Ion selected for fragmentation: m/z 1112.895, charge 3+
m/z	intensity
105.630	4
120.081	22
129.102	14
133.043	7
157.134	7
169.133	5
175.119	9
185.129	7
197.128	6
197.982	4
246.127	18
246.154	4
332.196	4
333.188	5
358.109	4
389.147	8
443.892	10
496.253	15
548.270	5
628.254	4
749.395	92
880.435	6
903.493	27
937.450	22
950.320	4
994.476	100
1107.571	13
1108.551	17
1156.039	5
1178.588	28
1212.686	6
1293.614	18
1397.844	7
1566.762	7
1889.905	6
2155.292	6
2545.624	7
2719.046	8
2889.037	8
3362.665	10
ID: ALFSEVKQPVIADDSGIC[Carbamidomethyl]IDALGGMPGVYSAR
Conf.: almost certain
Competing matches: none
Modifications: carbamidomethylation on C18; Molecular formula: C146H234N38O47S2; Matched intensity: 76%; Backbone bonds with an ion: 17 of 31; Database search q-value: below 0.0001; Stretches of unproven order: A1-L2, S4-E5, V6-Q8, P9-I11, A12-I17, C18-I19, P26-V28
Peak assignments: 994.476 [y10], 749.395 [y7], 1178.588 [y12], 903.493 [b8], 937.450 [y9], 120.081 [imm. F], 1293.614 [y13], 496.253 [y4], 1107.571 [y11], 175.119 [y1], 389.147 [internal C[Carbamidomethyl]ID], 157.134 [a2], 185.129 [b2], 133.043 [imm. C(cam)], 1566.762 [y15], 1212.686 [b11], 197.128 [internal PV], 880.435 [y8], 169.133 [internal PV-CO], 333.188 [y3], 548.270 [b5], 332.196 [b3], 246.154 [y2]

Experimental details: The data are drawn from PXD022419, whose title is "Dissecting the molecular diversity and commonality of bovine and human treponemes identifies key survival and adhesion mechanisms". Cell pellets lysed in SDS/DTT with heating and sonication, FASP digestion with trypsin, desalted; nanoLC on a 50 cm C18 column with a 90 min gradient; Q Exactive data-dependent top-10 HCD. The sample: material: cell pellet. Proteolytic enzyme: trypsin. Data acquired on Q Exactive.